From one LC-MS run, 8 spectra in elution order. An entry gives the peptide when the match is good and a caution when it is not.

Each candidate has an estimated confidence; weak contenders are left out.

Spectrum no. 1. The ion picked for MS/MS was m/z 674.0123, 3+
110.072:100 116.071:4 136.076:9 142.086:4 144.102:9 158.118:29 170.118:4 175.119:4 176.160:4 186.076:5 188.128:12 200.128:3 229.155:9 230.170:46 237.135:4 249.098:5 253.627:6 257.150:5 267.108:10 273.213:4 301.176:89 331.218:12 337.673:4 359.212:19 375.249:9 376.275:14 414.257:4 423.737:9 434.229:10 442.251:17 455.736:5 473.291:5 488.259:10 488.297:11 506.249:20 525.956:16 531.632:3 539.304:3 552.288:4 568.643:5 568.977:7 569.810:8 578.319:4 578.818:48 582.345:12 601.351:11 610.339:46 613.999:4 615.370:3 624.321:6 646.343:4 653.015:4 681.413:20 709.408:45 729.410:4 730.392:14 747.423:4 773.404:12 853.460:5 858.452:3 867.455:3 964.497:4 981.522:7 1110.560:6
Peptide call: (tmt)-EM(ox)PAVHEQK(tmt)DQYA, probability 0.80
Interpreted peaks:
mz,ion
110.072,imm(H)
136.076,imm(Y)
230.170,whole tag
331.218,a1
359.212,b1
442.251,b2-CH4SO
455.736,b6++
506.249,b2
539.304,b3-CH4SO
601.351,int(QK(tmt)D)
610.339,b4-CH4SO
615.370,int(EQK(tmt))
624.321,y8++
709.408,b5-CH4SO
729.410,int(QK(tmt)DQ)
730.392,int(EQK(tmt)D)
773.404,b5
853.460,y5
964.497,y6-NH3
981.522,y6
1110.560,y7

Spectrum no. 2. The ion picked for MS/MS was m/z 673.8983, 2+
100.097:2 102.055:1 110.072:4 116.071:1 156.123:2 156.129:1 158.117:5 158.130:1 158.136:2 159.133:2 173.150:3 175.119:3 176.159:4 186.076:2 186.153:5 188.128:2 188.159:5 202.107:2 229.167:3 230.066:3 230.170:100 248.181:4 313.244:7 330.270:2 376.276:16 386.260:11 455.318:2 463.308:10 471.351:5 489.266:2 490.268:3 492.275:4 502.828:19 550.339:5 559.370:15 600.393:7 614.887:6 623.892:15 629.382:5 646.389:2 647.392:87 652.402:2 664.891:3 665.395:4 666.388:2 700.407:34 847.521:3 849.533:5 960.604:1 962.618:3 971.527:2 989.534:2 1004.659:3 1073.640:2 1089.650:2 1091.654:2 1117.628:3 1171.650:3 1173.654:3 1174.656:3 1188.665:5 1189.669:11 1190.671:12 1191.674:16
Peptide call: (tmt)-EIK(succ)PSSK(tmt), probability 0.85
Mass error: -2.8 ppm | Explained intensity: 53%
Interpreted peaks:
mz,ion
102.055,imm(E)
230.170,whole tag
376.276,y1
463.308,y2
550.339,y3
629.382,y4-H2O
647.392,y4
664.891,p-H2O++
665.395,p-H2O++ iso1
700.407,b3
971.527,b6

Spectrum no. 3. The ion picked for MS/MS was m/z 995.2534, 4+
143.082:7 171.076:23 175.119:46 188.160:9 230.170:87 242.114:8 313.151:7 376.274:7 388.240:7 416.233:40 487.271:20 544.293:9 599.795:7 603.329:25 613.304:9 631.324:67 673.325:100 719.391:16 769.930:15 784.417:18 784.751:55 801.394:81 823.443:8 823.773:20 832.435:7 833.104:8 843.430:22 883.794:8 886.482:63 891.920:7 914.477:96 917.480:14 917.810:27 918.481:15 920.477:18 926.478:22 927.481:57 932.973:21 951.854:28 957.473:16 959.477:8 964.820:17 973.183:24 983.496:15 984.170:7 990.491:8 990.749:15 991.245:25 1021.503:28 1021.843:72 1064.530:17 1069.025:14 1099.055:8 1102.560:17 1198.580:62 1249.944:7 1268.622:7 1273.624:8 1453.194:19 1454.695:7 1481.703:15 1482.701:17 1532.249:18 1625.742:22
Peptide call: (tmt)-GEAGSP(ox)GIPGPK(tmt)GEDGK(tmt)DGSPGEP(ox)GANGLP(ox)GAAGER, probability 0.40
Interpreted peaks:
mz,ion
143.082,int(AA)
171.076,int(P(ox)G)
175.119,y1
230.170,whole tag
242.114,int(GSP)
313.151,int(P(ox)GAA)
388.240,a2
416.233,b2
487.271,b3
544.293,b4
599.795,y13++
603.329,a5
631.324,b5
673.325,y7
801.394,b7
833.104,b20+++
843.430,y9
886.482,a8
914.477,b8
927.481,b23+++
957.473,y10
984.170,b25+++
990.749,p-H2O++++
1069.025,y21-H2O++
1102.560,b29+++
1198.580,y13
1481.703,y16
1482.701,y16 iso1
1625.742,y18

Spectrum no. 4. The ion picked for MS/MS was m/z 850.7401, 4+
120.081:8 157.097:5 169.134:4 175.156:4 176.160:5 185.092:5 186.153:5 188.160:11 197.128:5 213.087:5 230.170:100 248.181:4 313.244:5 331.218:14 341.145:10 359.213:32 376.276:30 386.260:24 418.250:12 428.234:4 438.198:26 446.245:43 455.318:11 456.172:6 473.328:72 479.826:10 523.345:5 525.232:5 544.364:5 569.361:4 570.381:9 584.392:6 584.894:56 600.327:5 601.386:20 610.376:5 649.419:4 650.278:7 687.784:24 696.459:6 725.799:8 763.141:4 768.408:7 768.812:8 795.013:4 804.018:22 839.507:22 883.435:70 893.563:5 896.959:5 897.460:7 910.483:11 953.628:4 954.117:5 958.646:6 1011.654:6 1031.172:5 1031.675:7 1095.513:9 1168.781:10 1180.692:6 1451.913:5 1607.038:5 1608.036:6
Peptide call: (tmt)-ESPPQDPDENPK(tmt)PVLEPLK(tmt)GAPK(tmt) picked at isotope +1, probability 0.99
Explained intensity: 85%
Interpreted peaks:
mz,ion
157.097,int(SP-CO)
169.134,int(PV-CO)
185.092,int(SP)
197.128,int(PV)
213.087,int(DP)
230.170,whole tag
331.218,a1
341.145,int(PQD)
359.213,b1
376.276,y1
418.250,a2
428.234,b2-H2O
438.198,int(PPQD)
446.245,b2
455.318,y2-H2O
456.172,int(QDPD)
473.328,y2
479.826,y5++
544.364,y3
569.361,int(NPK(tmt))
584.894,y7++
601.386,y4
649.419,y8++
650.278,int(PPQDPD)
687.784,y13+++
696.459,int(PLK(tmt)GA)
725.799,y14+++
768.408,b5
768.812,y15+++
795.013,y11-H2O++
804.018,y11++
839.507,y17+++
883.435,b6
893.563,int(PK(tmt)PVLE)
896.959,b12++
897.460,b12++ iso1
910.483,int(PDENPK(tmt))
958.646,y5
1031.172,y13++
1031.675,y13++ iso1
1095.513,b8
1168.781,y7
1607.038,y11
1608.036,y11 iso1

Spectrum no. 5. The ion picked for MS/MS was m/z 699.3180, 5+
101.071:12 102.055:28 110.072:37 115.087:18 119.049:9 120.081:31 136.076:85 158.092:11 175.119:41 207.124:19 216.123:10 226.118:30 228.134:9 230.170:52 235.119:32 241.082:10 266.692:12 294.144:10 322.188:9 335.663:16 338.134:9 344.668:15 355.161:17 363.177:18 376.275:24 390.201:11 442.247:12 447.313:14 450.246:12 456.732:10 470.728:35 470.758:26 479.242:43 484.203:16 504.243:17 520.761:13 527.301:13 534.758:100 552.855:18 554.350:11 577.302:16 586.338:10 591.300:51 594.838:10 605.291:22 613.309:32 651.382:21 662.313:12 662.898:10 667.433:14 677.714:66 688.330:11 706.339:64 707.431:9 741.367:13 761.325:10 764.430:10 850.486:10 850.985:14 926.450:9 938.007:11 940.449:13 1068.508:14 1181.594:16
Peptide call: (tmt)-C(cam)NTTPHQIPQEEYTATGLEENAQYQFR plus a calcium ion in place of two protons (+37.947 Da), site not determined, probability 0.90
Interpreted peaks:
mz,ion
101.071,imm(Q)
102.055,imm(E)
110.072,imm(H)
120.081,imm(F)
136.076,imm(Y)
158.092,y1-NH3
175.119,y1
207.124,int(PH-CO)
226.118,int(PQ)
230.170,whole tag
235.119,int(PH)
322.188,y2
355.161,int(PQE)
363.177,int(PHQ)
390.201,b1
450.246,y3
470.728,b6++
484.203,int(PQEE)
504.243,b2
534.758,b7++
577.302,a3
591.300,b8++
605.291,b3
613.309,y4
688.330,b4-H2O
706.339,b4
741.367,y5
926.450,y7
940.449,b6
1068.508,b7
1181.594,b8

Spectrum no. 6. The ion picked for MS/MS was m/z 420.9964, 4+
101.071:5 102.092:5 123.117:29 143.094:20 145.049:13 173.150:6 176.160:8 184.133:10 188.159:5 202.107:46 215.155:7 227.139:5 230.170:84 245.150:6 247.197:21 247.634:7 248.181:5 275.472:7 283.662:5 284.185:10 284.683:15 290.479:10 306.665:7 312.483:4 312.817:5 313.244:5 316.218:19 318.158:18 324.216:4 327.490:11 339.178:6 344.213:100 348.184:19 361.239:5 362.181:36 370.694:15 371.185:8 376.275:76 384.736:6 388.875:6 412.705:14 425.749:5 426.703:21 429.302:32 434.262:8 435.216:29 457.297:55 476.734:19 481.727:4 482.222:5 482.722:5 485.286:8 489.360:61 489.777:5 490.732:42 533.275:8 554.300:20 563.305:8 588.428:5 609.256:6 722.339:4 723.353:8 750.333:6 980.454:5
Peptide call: (tmt)-NIVEEQLVLK(tmt) with a calcium ion in place of two protons (+37.947 Da) (unlocalised), probability 0.90
Interpreted peaks:
mz,ion
101.071,imm(Q)
230.170,whole tag
316.218,a1
344.213,b1
376.275,y1
429.302,a2
457.297,b2
489.360,y2
554.300,y7-H2O++
563.305,y7++
588.428,y3
723.353,b4
980.454,b6

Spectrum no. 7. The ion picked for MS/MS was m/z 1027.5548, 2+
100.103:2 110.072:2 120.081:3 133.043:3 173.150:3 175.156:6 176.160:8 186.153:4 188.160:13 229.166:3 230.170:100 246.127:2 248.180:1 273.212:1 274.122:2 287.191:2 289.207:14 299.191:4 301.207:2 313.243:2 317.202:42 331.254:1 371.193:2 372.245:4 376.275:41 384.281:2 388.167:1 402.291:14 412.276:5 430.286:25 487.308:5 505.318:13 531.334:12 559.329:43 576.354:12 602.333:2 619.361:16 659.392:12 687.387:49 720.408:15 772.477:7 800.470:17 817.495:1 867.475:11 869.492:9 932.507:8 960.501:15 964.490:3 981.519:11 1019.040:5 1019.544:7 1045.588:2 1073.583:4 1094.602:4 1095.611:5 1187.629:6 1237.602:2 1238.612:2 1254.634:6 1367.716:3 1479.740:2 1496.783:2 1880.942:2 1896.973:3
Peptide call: (tmt)-SLEQLC(cam)INFTNEK(tmt), probability 0.99
Mass error: +1.5 ppm | Explained intensity: 86% | Cleavage: one end was not made by the enzyme
Interpreted peaks:
mz,ion
120.081,imm(F)
133.043,imm(C(cam))
230.170,whole tag
246.127,int(LC(cam)-CO)
274.122,int(LC(cam))
289.207,a1
317.202,b1
371.193,int(LEQ)
376.275,y1
388.167,int(C(cam)IN)
402.291,a2
412.276,b2-H2O
430.286,b2
487.308,y2-H2O
505.318,y2
531.334,a3
559.329,b3
602.333,y3-NH3
619.361,y3
659.392,a4
687.387,b4
720.408,y4
772.477,a5
800.470,b5
867.475,y5
932.507,a6
960.501,b6
964.490,y6-NH3
981.519,y6
1019.040,p-NH3++
1019.544,p-NH3++ iso1
1045.588,a7
1073.583,b7
1094.602,y7
1095.611,y7 iso1
1187.629,b8
1237.602,y8-NH3
1238.612,y8-NH3 iso1
1254.634,y8
1367.716,y9

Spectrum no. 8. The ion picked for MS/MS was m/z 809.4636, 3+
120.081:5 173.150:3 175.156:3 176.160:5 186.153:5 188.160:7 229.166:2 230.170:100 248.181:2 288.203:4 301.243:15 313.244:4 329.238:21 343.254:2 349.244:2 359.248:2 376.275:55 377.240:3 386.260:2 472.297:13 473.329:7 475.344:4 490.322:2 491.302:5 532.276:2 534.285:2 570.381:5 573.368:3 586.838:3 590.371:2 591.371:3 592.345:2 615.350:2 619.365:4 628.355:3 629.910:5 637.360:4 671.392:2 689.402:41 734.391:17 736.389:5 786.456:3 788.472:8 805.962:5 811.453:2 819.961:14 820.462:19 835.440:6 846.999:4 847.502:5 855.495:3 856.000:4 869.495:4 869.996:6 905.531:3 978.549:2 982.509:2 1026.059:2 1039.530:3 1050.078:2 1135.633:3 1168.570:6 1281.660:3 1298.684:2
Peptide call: (tmt)-VE(me)FDTFGELK(tmt)VPTDK(tmt), probability 0.90
Mass error: -1.0 ppm | Explained intensity: 77%
Interpreted peaks:
mz,ion
120.081,imm(F)
230.170,whole tag
301.243,a1
329.238,b1
359.248,y1-NH3
376.275,y1
472.297,b2
491.302,y2
573.368,y6++
591.371,a3
592.345,y3
619.365,b3
629.910,y7++
671.392,y4-H2O
689.402,y4
734.391,b4
788.472,y5
811.453,b10-NH3++
819.961,b10++
820.462,b10++ iso1
835.440,b5
846.999,y11++
847.502,y11++ iso1
869.495,b11++
869.996,b11++ iso1
982.509,b6
1026.059,b14++
1039.530,b7
1168.570,b8
1281.660,b9

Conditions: Origin (species): Mus musculus. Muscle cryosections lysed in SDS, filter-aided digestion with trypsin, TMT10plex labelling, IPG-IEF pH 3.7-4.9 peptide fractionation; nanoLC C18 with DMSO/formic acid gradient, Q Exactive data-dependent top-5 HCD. Proteins were proteolysed with trypsin. Tandem mass spectra were obtained on Q Exactive by means of HCD fragmentation.